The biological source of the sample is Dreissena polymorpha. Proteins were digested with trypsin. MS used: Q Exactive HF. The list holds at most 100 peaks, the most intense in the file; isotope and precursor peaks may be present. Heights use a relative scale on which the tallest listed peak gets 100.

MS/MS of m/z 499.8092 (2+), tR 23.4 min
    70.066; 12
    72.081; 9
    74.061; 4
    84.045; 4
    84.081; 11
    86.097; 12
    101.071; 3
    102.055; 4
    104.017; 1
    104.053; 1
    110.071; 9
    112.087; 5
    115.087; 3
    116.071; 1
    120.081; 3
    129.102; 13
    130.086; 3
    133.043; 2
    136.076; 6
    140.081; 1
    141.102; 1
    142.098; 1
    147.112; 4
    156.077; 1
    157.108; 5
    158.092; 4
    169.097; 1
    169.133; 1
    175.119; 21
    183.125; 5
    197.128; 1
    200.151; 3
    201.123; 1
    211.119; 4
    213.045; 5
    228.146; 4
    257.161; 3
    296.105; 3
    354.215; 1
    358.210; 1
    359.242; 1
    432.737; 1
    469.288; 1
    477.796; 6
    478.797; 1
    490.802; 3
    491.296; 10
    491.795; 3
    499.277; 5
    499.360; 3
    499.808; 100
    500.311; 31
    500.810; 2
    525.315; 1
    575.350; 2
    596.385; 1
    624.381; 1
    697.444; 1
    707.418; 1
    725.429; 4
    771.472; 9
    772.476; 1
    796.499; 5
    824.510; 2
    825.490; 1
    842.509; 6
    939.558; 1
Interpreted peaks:
70.07: imm. P
72.08: imm. V
74.06: imm. T
112.09: imm. R-NH3
141.10: internal AP-CO
157.11: y1-H2O
158.09: y1-NH3
169.10: internal AP
169.13: internal PV-CO
175.12: y1
197.13: internal PV
200.15: a2
201.12: internal VT
211.12: b2-NH3
228.15: b2
257.16: y2-NH3
354.22: b7-H2O 2+
358.21: y3-NH3
490.80: parent-H2O 2+
491.30: parent-NH3 2+
491.80: parent-NH3 2+ isotope
499.81: parent 2+
500.31: parent 2+ isotope
500.81: parent 2+ 2nd isotope
525.32: b5
575.35: y5
596.39: a6
624.38: b6
707.42: b7-H2O
725.43: b7
771.47: y7
772.48: y7 isotope
825.49: y8-NH3
842.51: y8
ID: RAPVTVTVR (99%)
Modifications: none
Monoisotopic mass: 997.6033 Da
Error: +0.6 ppm
Matched intensity: 68%
Bond coverage: 7 of 8
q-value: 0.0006
Source protein: Homeobox domain-containing protein (DPMN_163819, A0A9D4EWJ1)
Organism: Dreissena polymorpha